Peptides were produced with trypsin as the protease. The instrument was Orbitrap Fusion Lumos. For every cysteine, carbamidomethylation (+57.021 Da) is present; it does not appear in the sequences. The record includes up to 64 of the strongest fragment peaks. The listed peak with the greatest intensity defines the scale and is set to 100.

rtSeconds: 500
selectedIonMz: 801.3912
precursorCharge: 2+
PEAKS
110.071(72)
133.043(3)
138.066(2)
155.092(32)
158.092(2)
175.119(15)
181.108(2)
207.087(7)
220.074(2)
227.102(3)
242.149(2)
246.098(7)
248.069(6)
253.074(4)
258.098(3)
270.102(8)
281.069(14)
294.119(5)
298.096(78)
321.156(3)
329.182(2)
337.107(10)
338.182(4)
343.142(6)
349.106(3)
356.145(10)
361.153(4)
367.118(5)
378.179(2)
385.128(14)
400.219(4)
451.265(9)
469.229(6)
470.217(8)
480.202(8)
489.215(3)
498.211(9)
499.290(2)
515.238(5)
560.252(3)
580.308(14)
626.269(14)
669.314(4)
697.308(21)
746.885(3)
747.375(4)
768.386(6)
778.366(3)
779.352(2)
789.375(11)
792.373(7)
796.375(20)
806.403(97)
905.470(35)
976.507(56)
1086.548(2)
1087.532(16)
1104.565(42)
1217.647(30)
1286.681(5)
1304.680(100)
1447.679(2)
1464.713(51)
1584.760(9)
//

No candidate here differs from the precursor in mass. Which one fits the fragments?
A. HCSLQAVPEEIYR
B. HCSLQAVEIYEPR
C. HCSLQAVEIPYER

Select A (HCSLQAVPEEIYR). Totals of matched b and y ions: 17 for A, 14 for B and 14 for C.

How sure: very strong
Assignments: {"110.071": "imm H", "133.043": "imm C(cam)", "158.092": "y1-17", "175.119": "y1", "220.074": "int. CS-28", "227.102": "int. PE", "242.149": "int. LQ", "248.069": "int. CS", "270.102": "a2", "298.096": "b2", "321.156": "y2-17", "329.182": "int. SLQ", "338.182": "y2", "343.142": "int. CSL-18", "356.145": "int. PEE", "361.153": "int. CSL", "367.118": "b3-18", "385.128": "b3", "400.219": "int. SLQA", "451.265": "y3", "469.229": "int. PEEI", "470.217": "a4", "480.202": "b4-18", "498.211": "b4", "580.308": "y4", "626.269": "b5", "669.314": "a6", "697.308": "b6", "768.386": "a7", "778.366": "b7-18", "779.352": "b7-17", "789.375": "y6-17", "796.375": "b7", "806.403": "y6", "905.470": "y7", "976.507": "y8", "1086.548": "y9-18", "1087.532": "y9-17", "1104.565": "y9", "1217.647": "y10", "1286.681": "y11-18", "1304.680": "y11", "1447.679": "y12-17", "1464.713": "y12"}